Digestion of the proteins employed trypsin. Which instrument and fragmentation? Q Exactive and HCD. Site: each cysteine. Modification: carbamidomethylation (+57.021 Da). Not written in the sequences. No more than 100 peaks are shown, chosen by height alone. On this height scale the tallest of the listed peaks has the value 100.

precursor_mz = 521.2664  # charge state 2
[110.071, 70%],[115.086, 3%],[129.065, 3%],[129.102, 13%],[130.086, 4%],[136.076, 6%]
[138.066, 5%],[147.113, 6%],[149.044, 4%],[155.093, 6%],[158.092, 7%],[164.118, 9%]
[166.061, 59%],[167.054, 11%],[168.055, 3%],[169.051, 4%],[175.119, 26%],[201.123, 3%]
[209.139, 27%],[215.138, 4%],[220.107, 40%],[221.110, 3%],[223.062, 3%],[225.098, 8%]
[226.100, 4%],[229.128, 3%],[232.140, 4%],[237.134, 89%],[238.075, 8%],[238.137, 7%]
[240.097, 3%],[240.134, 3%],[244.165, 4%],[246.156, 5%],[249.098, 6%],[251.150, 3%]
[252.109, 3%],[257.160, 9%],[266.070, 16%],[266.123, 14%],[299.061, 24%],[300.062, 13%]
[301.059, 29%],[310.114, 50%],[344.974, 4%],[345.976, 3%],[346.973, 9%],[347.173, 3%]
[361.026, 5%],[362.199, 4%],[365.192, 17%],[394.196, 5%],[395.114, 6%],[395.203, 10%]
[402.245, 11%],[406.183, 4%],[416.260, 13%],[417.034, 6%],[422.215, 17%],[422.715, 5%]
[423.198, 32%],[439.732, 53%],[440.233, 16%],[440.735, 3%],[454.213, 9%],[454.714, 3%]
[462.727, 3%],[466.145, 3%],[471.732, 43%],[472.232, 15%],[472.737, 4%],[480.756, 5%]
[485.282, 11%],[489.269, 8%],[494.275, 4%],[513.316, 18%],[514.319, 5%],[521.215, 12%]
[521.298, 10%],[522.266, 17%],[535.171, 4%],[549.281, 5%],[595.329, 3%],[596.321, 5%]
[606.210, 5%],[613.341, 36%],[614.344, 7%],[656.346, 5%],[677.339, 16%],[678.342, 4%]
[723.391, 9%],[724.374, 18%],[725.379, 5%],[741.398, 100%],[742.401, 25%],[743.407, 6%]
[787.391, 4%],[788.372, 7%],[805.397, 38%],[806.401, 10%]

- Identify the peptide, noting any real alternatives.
  VHQQM(ox)GGLR
Confidence: 99%

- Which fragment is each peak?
  imm H = 110.071, y1-17 = 158.092, y1 = 175.119, a2 = 209.139, b2 = 237.134, b2 M+1 = 238.137, b3 = 365.192, y4 = 402.245, y8-64^2+ = 439.732, y8-64^2+ M+1 = 440.233, y8-64^2+ M+2 = 440.735, y8^2+ = 471.732, y8^2+ M+1 = 472.232, y8^2+ M+2 = 472.737, y5-64 = 485.282, parent-64^2+ = 489.269, y5 = 549.281, y6-64 = 613.341, y6-64 M+1 = 614.344, y6 = 677.339, y6 M+1 = 678.342, y7-64 = 741.398, y7-64 M+1 = 742.401, y7-64 M+2 = 743.407, y7-17 = 788.372, y7 = 805.397, y7 M+1 = 806.401

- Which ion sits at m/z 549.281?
  At m/z 549.281: y5, corresponding to the last 5 residues (MGGLR), charge 1+.